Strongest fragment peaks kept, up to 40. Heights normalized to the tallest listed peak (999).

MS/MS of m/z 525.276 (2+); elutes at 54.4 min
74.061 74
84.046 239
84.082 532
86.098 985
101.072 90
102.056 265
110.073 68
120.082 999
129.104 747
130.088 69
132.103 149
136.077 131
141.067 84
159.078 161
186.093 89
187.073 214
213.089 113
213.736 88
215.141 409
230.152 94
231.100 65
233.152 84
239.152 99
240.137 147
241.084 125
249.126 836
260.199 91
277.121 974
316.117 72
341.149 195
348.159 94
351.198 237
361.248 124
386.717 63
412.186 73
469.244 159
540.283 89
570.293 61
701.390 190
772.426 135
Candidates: {"EEESTLTKL": "fairly high"}
PTMs: none | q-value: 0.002 | Organism: Homo sapiens | Stretches of unproven order: E1-L6
Explained peaks:
74.061	imm. T
84.046	imm. E-H2O
84.082	imm. K-NH3
86.098	imm. L/I
102.056	a1
132.103	y1
231.100	a2
241.084	b2-H2O
260.199	y2
361.248	y3

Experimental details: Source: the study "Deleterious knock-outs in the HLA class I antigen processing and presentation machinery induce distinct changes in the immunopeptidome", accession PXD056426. The sample originates from Homo sapiens. Conditions of this sample: strain: HAP1; material: cultured cells; extract: HLA class I immunopeptides (W6/32 immunoprecipitation). The peptides were analyzed without enzymatic digestion. Instrument: Q Exactive HF (fragmentation by HCD).